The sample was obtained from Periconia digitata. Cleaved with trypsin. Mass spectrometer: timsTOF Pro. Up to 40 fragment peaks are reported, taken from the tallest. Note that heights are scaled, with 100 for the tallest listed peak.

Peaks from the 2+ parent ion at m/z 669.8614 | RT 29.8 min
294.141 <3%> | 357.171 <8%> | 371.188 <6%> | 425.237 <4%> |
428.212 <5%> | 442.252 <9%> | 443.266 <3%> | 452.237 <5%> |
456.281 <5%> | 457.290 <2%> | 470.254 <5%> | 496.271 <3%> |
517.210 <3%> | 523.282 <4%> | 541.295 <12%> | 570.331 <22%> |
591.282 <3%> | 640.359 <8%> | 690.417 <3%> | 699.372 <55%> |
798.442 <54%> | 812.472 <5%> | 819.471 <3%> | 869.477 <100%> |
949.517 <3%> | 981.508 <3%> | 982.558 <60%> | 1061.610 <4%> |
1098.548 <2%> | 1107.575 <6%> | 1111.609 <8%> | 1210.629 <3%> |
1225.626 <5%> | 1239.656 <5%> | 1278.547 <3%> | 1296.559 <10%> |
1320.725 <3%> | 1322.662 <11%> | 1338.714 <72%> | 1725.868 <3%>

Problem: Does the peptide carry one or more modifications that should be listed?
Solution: No, none to report.

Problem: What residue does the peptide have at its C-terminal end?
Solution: Arginine, R.

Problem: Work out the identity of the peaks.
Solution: y(4) = 456.28, y(5) +N = 570.33, y(6) +E = 699.37, y(7) +V = 798.44, y(8) +A = 869.48, y(9) +L = 982.56, y(10) +E = 1111.61, y(12) +GA = 1239.66, b(4) = 357.17, b(5) +L = 470.25, b(6) +A = 541.30, b(7) +V = 640.36, b(6)-H2O = 523.28, internal GAEL = 371.19

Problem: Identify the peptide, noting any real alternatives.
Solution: VGAELAVENPLAR 99%

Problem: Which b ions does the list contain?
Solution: b4, b5, b6 and b7.

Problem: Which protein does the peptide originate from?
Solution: Signal recognition particle protein (PDIGIT_LOCUS9583, A0A9W4UHV3), residues 237 to 249.